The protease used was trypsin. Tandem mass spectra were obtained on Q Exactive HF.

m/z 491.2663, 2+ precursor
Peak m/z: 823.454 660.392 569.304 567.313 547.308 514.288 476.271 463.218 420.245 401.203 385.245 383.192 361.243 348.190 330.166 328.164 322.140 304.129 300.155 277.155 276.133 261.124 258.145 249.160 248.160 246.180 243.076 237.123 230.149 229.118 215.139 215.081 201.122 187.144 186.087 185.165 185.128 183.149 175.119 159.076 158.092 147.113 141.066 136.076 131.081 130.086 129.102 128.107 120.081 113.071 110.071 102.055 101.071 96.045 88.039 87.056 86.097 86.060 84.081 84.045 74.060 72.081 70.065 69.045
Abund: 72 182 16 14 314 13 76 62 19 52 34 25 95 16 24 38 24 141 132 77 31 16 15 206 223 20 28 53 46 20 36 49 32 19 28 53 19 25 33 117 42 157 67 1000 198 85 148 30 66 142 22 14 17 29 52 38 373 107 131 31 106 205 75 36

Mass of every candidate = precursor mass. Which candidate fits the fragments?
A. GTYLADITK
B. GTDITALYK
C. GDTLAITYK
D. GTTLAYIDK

Answer: A, GTYLADITK. The number of matched b and y ions is 9 for A, 3 for B, 1 for C and 3 for D.

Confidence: near certain
Fragment annotation:
147.113 y1 +K
248.160 y2 +T
361.243 y3 +I
476.271 y4 +D
547.308 y5 +A
660.392 y6 +L
823.454 y7 +Y
159.076 b2 +GT
322.140 b3 +Y
129.102 y1-H2O
130.086 y1-NH3
230.149 y2-H2O
141.066 b2-H2O
304.129 b3-H2O
131.081 a2
185.128 int(LA)
187.144 int(IT-CO)
201.122 int(DI-CO)
215.139 int(IT)
229.118 int(DI)
249.160 int(YL-CO)
277.155 int(YL)
300.155 int(LAD)
330.166 int(DIT)
348.190 int(YLA)
401.203 int(ADIT)
463.218 int(YLAD)
74.060 T immonium
84.081 K-NH3 immonium
86.097 L/I immonium
88.039 D immonium
136.076 Y immonium